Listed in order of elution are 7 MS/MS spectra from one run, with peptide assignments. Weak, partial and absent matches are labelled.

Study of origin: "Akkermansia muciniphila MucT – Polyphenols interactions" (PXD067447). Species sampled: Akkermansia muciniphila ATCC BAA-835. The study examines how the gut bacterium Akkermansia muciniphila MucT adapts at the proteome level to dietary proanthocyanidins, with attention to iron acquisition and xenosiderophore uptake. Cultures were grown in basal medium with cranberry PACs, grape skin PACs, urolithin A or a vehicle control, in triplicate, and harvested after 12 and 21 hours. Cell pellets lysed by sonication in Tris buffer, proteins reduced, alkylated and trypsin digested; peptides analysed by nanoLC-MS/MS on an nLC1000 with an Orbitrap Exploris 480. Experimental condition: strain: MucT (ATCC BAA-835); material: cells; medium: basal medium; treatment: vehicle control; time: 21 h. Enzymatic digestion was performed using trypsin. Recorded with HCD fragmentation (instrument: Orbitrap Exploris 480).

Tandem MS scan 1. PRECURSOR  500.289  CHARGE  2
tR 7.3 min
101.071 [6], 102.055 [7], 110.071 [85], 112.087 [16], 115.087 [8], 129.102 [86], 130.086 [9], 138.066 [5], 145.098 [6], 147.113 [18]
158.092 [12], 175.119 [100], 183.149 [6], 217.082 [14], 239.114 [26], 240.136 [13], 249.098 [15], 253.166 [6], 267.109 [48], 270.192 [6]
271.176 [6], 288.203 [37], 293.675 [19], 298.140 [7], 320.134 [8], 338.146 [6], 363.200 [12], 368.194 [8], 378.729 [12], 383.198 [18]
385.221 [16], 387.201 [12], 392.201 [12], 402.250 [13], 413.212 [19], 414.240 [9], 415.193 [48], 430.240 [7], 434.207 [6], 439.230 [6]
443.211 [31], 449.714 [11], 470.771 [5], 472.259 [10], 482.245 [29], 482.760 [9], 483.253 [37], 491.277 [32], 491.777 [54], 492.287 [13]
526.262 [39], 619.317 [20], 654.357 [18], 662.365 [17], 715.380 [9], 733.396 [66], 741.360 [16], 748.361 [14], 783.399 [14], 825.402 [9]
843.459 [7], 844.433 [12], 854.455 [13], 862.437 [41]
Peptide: KLGDRAPSR
Match confidence: good
Calculated mass: 998.5621 Da
Assignments:
101.071 [6] "?", 102.055 [7] "?", 110.071 [85] "?", 112.087 [16] "immonium R-NH3", 115.087 [8] "?", 129.102 [86] "?", 130.086 [9] "?", 138.066 [5] "?", 145.098 [6] "?", 147.113 [18] "?"
158.092 [12] "y1-NH3+", 175.119 [100] "y1+", 183.149 [6] "?", 217.082 [14] "?", 239.114 [26] "?", 240.136 [13] "?", 249.098 [15] "?", 253.166 [6] "?", 267.109 [48] "?", 270.192 [6] "?"
271.176 [6] "?", 288.203 [37] "?", 293.675 [19] "y5++", 298.140 [7] "?", 320.134 [8] "?", 338.146 [6] "?", 363.200 [12] "?", 368.194 [8] "?", 378.729 [12] "?", 383.198 [18] "?"
385.221 [16] "?", 387.201 [12] "?", 392.201 [12] "?", 402.250 [13] "?", 413.212 [19] "y4-NH3+", 414.240 [9] "b4+", 415.193 [48] "?", 430.240 [7] "y4+", 434.207 [6] "?", 439.230 [6] "?"
443.211 [31] "?", 449.714 [11] "?", 470.771 [5] "?", 472.259 [10] "?", 482.245 [29] "?", 482.760 [9] "?", 483.253 [37] "?", 491.277 [32] "precursor-H2O++", 491.777 [54] "precursor-NH3++", 492.287 [13] "?"
526.262 [39] "?", 619.317 [20] "?", 654.357 [18] "?", 662.365 [17] "?", 715.380 [9] "?", 733.396 [66] "?", 741.360 [16] "y7-NH3+", 748.361 [14] "?", 783.399 [14] "?", 825.402 [9] "?"
843.459 [7] "?", 844.433 [12] "?", 854.455 [13] "y8-NH3+", 862.437 [41] "?"

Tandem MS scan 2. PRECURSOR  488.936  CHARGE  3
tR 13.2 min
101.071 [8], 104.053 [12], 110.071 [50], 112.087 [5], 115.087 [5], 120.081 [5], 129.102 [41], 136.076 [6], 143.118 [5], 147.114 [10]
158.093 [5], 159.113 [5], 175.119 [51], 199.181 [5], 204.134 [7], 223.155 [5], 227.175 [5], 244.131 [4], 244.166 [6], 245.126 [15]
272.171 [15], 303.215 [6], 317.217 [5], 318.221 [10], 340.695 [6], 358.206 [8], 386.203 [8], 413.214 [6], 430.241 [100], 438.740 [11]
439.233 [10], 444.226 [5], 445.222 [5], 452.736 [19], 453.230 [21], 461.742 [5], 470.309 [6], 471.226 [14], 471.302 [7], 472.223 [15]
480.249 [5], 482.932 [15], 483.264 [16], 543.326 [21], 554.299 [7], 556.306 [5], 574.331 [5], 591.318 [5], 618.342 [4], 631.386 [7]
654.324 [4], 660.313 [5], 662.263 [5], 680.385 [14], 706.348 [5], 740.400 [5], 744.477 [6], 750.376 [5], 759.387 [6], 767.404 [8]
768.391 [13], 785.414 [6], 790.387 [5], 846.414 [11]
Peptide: QTKDGAALHIPASR
Match confidence: good
Calculated mass: 1463.7845 Da
Assignments:
101.071 [8] "a1+", 104.053 [12] "?", 110.071 [50] "immonium H", 112.087 [5] "immonium R-NH3", 115.087 [5] "?", 120.081 [5] "?", 129.102 [41] "?", 136.076 [6] "?", 143.118 [5] "?", 147.114 [10] "?"
158.093 [5] "y1-NH3+", 159.113 [5] "?", 175.119 [51] "y1+", 199.181 [5] "?", 204.134 [7] "?", 223.155 [5] "?", 227.175 [5] "?", 244.131 [4] "KD internal", 244.166 [6] "?", 245.126 [15] "y2-NH3+"
272.171 [15] "?", 303.215 [6] "?", 317.217 [5] "?", 318.221 [10] "?", 340.695 [6] "y6++", 358.206 [8] "b3+", 386.203 [8] "?", 413.214 [6] "y4-NH3+", 430.241 [100] "y4+", 438.740 [11] "?"
439.233 [10] "?", 444.226 [5] "?", 445.222 [5] "?", 452.736 [19] "b9-H2O++", 453.230 [21] "b9-NH3++", 461.742 [5] "b9++", 470.309 [6] "?", 471.226 [14] "?", 471.302 [7] "?", 472.223 [15] "?"
480.249 [5] "?", 482.932 [15] "precursor-H2O+++", 483.264 [16] "precursor-NH3+++", 543.326 [21] "y5+", 554.299 [7] "y11++", 556.306 [5] "?", 574.331 [5] "?", 591.318 [5] "?", 618.342 [4] "y12++", 631.386 [7] "?"
654.324 [4] "b7-H2O+", 660.313 [5] "?", 662.263 [5] "?", 680.385 [14] "y6+", 706.348 [5] "?", 740.400 [5] "?", 744.477 [6] "?", 750.376 [5] "?", 759.387 [6] "?", 767.404 [8] "b8-H2O+"
768.391 [13] "b8-NH3+", 785.414 [6] "b8+", 790.387 [5] "?", 846.414 [11] "?"

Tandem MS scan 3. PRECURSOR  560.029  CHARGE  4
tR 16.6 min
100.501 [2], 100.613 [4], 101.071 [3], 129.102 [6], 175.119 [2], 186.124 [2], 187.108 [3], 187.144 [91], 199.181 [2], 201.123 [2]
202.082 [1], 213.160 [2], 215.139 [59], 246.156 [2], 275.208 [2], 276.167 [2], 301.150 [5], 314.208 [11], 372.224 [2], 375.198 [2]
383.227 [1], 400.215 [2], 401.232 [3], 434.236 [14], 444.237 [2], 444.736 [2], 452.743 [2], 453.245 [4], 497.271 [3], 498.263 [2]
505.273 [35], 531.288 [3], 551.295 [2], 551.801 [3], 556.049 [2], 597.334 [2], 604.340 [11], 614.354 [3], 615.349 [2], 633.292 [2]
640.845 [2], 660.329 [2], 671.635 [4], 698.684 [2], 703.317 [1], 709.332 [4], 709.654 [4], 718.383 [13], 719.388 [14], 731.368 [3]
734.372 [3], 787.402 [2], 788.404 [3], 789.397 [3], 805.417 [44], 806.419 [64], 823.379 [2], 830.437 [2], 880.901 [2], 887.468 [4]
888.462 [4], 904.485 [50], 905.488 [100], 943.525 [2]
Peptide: GSGDRYGQNSSGKLVAEGVEAR
Match confidence: good
Calculated mass: 2236.0832 Da
Assignments:
100.501 [2] "?", 100.613 [4] "?", 101.071 [3] "immonium Q", 129.102 [6] "?", 175.119 [2] "y1+", 186.124 [2] "?", 187.108 [3] "?", 187.144 [91] "?", 199.181 [2] "?", 201.123 [2] "?"
202.082 [1] "b3+", 213.160 [2] "?", 215.139 [59] "?", 246.156 [2] "y2+", 275.208 [2] "?", 276.167 [2] "?", 301.150 [5] "?", 314.208 [11] "?", 372.224 [2] "?", 375.198 [2] "y3+"
383.227 [1] "?", 400.215 [2] "?", 401.232 [3] "?", 434.236 [14] "?", 444.237 [2] "?", 444.736 [2] "?", 452.743 [2] "?", 453.245 [4] "?", 497.271 [3] "?", 498.263 [2] "?"
505.273 [35] "?", 531.288 [3] "y5+", 551.295 [2] "?", 551.801 [3] "?", 556.049 [2] "?", 597.334 [2] "?", 604.340 [11] "?", 614.354 [3] "?", 615.349 [2] "?", 633.292 [2] "?"
640.845 [2] "?", 660.329 [2] "y6+", 671.635 [4] "?", 698.684 [2] "?", 703.317 [1] "?", 709.332 [4] "?", 709.654 [4] "?", 718.383 [13] "?", 719.388 [14] "?", 731.368 [3] "y7+"
734.372 [3] "?", 787.402 [2] "?", 788.404 [3] "?", 789.397 [3] "?", 805.417 [44] "?", 806.419 [64] "?", 823.379 [2] "?", 830.437 [2] "y8+", 880.901 [2] "?", 887.468 [4] "?"
888.462 [4] "?", 904.485 [50] "?", 905.488 [100] "?", 943.525 [2] "y9+"
Probable co-eluting peptide: TIVSNVAGTTR, 2+, precursor 559.81. Ions: b2+ 215.139, y2+ 276.167, b3+ 314.208, y4+ 434.236, y5+ 505.273, y6+ 604.340, b6+ 614.354, y7+ 718.383, y8+ 805.417, y9+ 904.485

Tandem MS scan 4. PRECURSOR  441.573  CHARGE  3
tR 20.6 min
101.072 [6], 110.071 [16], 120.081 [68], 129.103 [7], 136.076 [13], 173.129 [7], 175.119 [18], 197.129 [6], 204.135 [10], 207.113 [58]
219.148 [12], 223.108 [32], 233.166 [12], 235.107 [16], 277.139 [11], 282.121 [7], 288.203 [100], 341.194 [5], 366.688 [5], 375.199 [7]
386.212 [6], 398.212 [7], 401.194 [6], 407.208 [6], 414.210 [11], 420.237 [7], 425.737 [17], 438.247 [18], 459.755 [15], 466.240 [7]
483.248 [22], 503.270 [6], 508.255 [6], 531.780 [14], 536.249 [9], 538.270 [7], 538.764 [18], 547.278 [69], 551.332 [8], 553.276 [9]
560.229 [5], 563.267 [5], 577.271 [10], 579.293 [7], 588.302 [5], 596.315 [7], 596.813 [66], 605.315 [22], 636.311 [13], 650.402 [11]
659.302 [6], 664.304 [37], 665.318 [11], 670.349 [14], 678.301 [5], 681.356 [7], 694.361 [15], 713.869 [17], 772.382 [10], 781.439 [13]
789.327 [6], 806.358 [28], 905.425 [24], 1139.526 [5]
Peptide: IFGSHMVLPHGK
Match confidence: firm
Calculated mass: 1321.6965 Da
Assignments:
101.072 [6] "?", 110.071 [16] "immonium H", 120.081 [68] "immonium F", 129.103 [7] "y1-H2O+", 136.076 [13] "?", 173.129 [7] "?", 175.119 [18] "?", 197.129 [6] "?", 204.135 [10] "y2+", 207.113 [58] "?"
219.148 [12] "?", 223.108 [32] "?", 233.166 [12] "a2+", 235.107 [16] "?", 277.139 [11] "?", 282.121 [7] "GSH internal", 288.203 [100] "?", 341.194 [5] "y3+", 366.688 [5] "?", 375.199 [7] "?"
386.212 [6] "?", 398.212 [7] "?", 401.194 [6] "?", 407.208 [6] "?", 414.210 [11] "?", 420.237 [7] "y4-H2O+", 425.737 [17] "?", 438.247 [18] "y4+", 459.755 [15] "y8++", 466.240 [7] "?"
483.248 [22] "?", 503.270 [6] "y9++", 508.255 [6] "?", 531.780 [14] "y10++", 536.249 [9] "?", 538.270 [7] "?", 538.764 [18] "?", 547.278 [69] "?", 551.332 [8] "y5+", 553.276 [9] "?"
560.229 [5] "?", 563.267 [5] "?", 577.271 [10] "?", 579.293 [7] "?", 588.302 [5] "?", 596.315 [7] "y11-H2O++", 596.813 [66] "?", 605.315 [22] "y11++", 636.311 [13] "?", 650.402 [11] "y6+"
659.302 [6] "?", 664.304 [37] "?", 665.318 [11] "?", 670.349 [14] "?", 678.301 [5] "?", 681.356 [7] "?", 694.361 [15] "?", 713.869 [17] "?", 772.382 [10] "b7+", 781.439 [13] "y7+"
789.327 [6] "?", 806.358 [28] "?", 905.425 [24] "?", 1139.526 [5] "?"

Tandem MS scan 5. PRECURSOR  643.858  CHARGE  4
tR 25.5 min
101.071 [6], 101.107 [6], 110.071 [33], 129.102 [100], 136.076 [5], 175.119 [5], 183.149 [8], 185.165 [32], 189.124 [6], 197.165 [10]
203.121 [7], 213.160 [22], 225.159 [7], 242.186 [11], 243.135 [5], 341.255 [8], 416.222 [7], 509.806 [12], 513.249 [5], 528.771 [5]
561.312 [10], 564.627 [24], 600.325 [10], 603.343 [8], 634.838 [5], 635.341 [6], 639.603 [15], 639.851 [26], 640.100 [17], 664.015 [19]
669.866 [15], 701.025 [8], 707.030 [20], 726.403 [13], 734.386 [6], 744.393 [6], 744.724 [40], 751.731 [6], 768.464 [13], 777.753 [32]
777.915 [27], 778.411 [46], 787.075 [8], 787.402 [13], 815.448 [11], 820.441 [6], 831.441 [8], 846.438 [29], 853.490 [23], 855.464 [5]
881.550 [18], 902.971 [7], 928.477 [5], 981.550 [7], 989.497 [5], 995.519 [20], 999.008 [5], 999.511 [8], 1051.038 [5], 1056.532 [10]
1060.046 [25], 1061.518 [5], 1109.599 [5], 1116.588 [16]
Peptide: KLVLEGGAIHCITQQQPRPGKEGL
Match confidence: firm
Calculated mass: 2571.3955 Da
Assignments:
101.071 [6] "immonium Q", 101.107 [6] "a1+", 110.071 [33] "immonium H", 129.102 [100] "?", 136.076 [5] "?", 175.119 [5] "?", 183.149 [8] "?", 185.165 [32] "LV-CO internal", 189.124 [6] "y2+", 197.165 [10] "?"
203.121 [7] "?", 213.160 [22] "LV internal", 225.159 [7] "b2-NH3+", 242.186 [11] "b2+", 243.135 [5] "LE internal", 341.255 [8] "b3+", 416.222 [7] "?", 509.806 [12] "b10++", 513.249 [5] "?", 528.771 [5] "?"
561.312 [10] "b11++", 564.627 [24] "y15+++", 600.325 [10] "?", 603.343 [8] "?", 634.838 [5] "?", 635.341 [6] "?", 639.603 [15] "precursor-NH3++++", 639.851 [26] "precursor-NH3++++ iso1", 640.100 [17] "precursor-NH3++++ iso2", 664.015 [19] "y19+++"
669.866 [15] "y12++", 701.025 [8] "?", 707.030 [20] "y20+++", 726.403 [13] "y13++", 734.386 [6] "?", 744.393 [6] "?", 744.724 [40] "y21+++", 751.731 [6] "?", 768.464 [13] "b8+", 777.753 [32] "y22+++"
777.915 [27] "y14++", 778.411 [46] "y14++ iso1", 787.075 [8] "?", 787.402 [13] "?", 815.448 [11] "y23+++", 820.441 [6] "?", 831.441 [8] "?", 846.438 [29] "y15++", 853.490 [23] "y8+", 855.464 [5] "?"
881.550 [18] "b9+", 902.971 [7] "y16++", 928.477 [5] "?", 981.550 [7] "y9+", 989.497 [5] "?", 995.519 [20] "y19++", 999.008 [5] "?", 999.511 [8] "?", 1051.038 [5] "y20-H2O++", 1056.532 [10] "?"
1060.046 [25] "y20++", 1061.518 [5] "?", 1109.599 [5] "y10+", 1116.588 [16] "y21++"

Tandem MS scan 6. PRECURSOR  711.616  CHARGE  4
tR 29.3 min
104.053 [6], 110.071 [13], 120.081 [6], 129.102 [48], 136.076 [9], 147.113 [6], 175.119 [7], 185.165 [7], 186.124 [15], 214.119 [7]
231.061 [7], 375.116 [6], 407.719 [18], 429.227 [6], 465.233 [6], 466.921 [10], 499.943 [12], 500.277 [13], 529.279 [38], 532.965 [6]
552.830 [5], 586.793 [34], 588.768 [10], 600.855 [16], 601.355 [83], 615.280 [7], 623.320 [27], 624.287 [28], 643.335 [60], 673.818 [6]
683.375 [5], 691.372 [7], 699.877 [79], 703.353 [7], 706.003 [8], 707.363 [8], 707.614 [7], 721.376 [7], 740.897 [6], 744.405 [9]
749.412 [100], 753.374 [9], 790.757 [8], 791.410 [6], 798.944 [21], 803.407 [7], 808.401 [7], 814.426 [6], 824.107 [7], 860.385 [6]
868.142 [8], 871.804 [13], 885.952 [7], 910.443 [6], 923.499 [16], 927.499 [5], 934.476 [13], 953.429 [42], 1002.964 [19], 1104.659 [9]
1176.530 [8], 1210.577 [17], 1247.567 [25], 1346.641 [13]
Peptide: DDGSVLRFDGNAVVIIDKDNNPRGTR
Match confidence: firm
Calculated mass: 2842.4322 Da
Assignments:
104.053 [6] "?", 110.071 [13] "?", 120.081 [6] "immonium F", 129.102 [48] "?", 136.076 [9] "?", 147.113 [6] "?", 175.119 [7] "y1+", 185.165 [7] "?", 186.124 [15] "?", 214.119 [7] "?"
231.061 [7] "b2+", 375.116 [6] "b4+", 407.719 [18] "y7++", 429.227 [6] "y11+++", 465.233 [6] "y8++", 466.921 [10] "y12+++", 499.943 [12] "y13+++", 500.277 [13] "y13+++ iso1", 529.279 [38] "y9++", 532.965 [6] "y14+++"
552.830 [5] "?", 586.793 [34] "y10++", 588.768 [10] "b11++", 600.855 [16] "?", 601.355 [83] "?", 615.280 [7] "b12-H2O++", 623.320 [27] "?", 624.287 [28] "b12++", 643.335 [60] "y11++", 673.818 [6] "b13++"
683.375 [5] "?", 691.372 [7] "?", 699.877 [79] "y12++", 703.353 [7] "?", 706.003 [8] "?", 707.363 [8] "precursor-NH3++++", 707.614 [7] "precursor-NH3++++ iso1", 721.376 [7] "?", 740.897 [6] "y13-NH3++", 744.405 [9] "?"
749.412 [100] "y13++", 753.374 [9] "b21+++", 790.757 [8] "y21+++", 791.410 [6] "?", 798.944 [21] "y14++", 803.407 [7] "?", 808.401 [7] "?", 814.426 [6] "y7+", 824.107 [7] "?", 860.385 [6] "?"
868.142 [8] "?", 871.804 [13] "y24+++", 885.952 [7] "?", 910.443 [6] "?", 923.499 [16] "?", 927.499 [5] "?", 934.476 [13] "?", 953.429 [42] "?", 1002.964 [19] "?", 1104.659 [9] "?"
1176.530 [8] "b11+", 1210.577 [17] "?", 1247.567 [25] "b12+", 1346.641 [13] "b13+"

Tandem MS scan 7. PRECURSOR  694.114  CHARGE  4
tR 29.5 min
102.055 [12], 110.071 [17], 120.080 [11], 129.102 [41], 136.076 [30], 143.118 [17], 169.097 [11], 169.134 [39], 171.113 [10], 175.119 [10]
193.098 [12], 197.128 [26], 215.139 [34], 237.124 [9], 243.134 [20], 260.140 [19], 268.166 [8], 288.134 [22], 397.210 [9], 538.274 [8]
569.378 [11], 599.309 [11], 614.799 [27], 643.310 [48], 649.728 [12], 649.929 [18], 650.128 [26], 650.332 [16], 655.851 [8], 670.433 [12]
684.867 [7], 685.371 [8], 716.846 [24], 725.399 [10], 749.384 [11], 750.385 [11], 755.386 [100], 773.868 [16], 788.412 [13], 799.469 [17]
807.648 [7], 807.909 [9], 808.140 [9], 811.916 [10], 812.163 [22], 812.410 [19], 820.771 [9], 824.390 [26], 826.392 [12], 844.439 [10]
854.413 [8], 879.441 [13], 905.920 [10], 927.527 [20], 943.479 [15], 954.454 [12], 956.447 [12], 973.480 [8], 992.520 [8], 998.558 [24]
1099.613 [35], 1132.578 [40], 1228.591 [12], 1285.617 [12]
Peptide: ELAPVPTAGLKEDGEKAIQTYSAQEK
Match confidence: tentative
Assignments:
102.055 [12] "a1+", 110.071 [17] "?", 120.080 [11] "?", 129.102 [41] "y1-H2O+", 136.076 [30] "immonium Y", 143.118 [17] "?", 169.097 [11] "?", 169.134 [39] "?", 171.113 [10] "?", 175.119 [10] "?"
193.098 [12] "?", 197.128 [26] "?", 215.139 [34] "a2+", 237.124 [9] "?", 243.134 [20] "b2+", 260.140 [19] "?", 268.166 [8] "APV internal", 288.134 [22] "?", 397.210 [9] "?", 538.274 [8] "?"
569.378 [11] "?", 599.309 [11] "?", 614.799 [27] "?", 643.310 [48] "?", 649.728 [12] "?", 649.929 [18] "?", 650.128 [26] "?", 650.332 [16] "?", 655.851 [8] "?", 670.433 [12] "?"
684.867 [7] "?", 685.371 [8] "?", 716.846 [24] "?", 725.399 [10] "?", 749.384 [11] "?", 750.385 [11] "?", 755.386 [100] "y21+++", 773.868 [16] "?", 788.412 [13] "y22+++", 799.469 [17] "?"
807.648 [7] "?", 807.909 [9] "?", 808.140 [9] "?", 811.916 [10] "?", 812.163 [22] "?", 812.410 [19] "?", 820.771 [9] "?", 824.390 [26] "?", 826.392 [12] "y7+", 844.439 [10] "y24+++"
854.413 [8] "?", 879.441 [13] "?", 905.920 [10] "?", 927.527 [20] "?", 943.479 [15] "?", 954.454 [12] "y8+", 956.447 [12] "?", 973.480 [8] "?", 992.520 [8] "?", 998.558 [24] "?"
1099.613 [35] "?", 1132.578 [40] "y21++", 1228.591 [12] "?", 1285.617 [12] "?"
Probable co-eluting peptide: TWTAQETPLLAR, 2+, precursor 693.87. Ions: y1+ 175.119, b2+ 288.134, y5+ 569.378, y7+ 799.469, y8+ 927.527, y9+ 998.558, y10+ 1099.613